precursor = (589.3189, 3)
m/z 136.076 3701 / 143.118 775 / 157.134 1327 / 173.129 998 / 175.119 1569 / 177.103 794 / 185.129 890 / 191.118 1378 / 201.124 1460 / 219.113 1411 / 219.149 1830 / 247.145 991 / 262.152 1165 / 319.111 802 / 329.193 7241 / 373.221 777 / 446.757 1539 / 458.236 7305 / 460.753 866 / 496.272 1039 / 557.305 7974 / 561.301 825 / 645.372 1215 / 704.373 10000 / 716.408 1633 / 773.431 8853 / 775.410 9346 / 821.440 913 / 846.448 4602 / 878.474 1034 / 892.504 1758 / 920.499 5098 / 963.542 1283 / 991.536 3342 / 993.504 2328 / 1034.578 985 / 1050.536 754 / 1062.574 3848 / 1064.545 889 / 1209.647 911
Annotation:
* 175.12 = y1
* 191.12 = b3-H2O^2
* 219.11 = internal FA
* 219.15 = internal FV-CO
* 247.15 = internal FV
* 329.19 = y3
* 458.24 = y4
* 460.75 = b8^2
* 496.27 = b9^2
* 557.31 = y5
* 645.37 = b5
* 704.37 = y6
* 716.41 = b6
* 773.43 = b7
* 775.41 = y7
* 846.45 = y8
* 892.50 = a8
* 920.50 = b8
* 963.54 = a9
* 991.54 = b9
* 1034.58 = a10
* 1050.54 = y10
* 1062.57 = b10
* 1209.65 = b11
Best candidate: LREFVAGFAAFVEGPR
P(correct): 99%
Calculated mass: 1764.9311 Da
Explained intensity: 81%
Cleavages seen: 10 of 15
Protein: NAD(P)H-dependent oxidoreductase (H16_A1676, Q0KB16)
Protein positions: 170-185
Neutral mass: 1764.935 Da
Order taken from the database: L1-V5, G14-P15

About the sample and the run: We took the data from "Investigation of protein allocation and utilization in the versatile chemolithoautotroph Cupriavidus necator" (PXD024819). The sample was taken from Cupriavidus necator H16. Sample details: strain: H16 (DSM 428); genome: GCA_000009285.2; material: whole cells; setting: chemostat steady state; medium: minimal medium, ammonium limitation (fructose carbon source); dilution rate: 0.25 per hour. enzyme=trypsin. The instrument was Q Exactive HF, and the fragmentation method was HCD.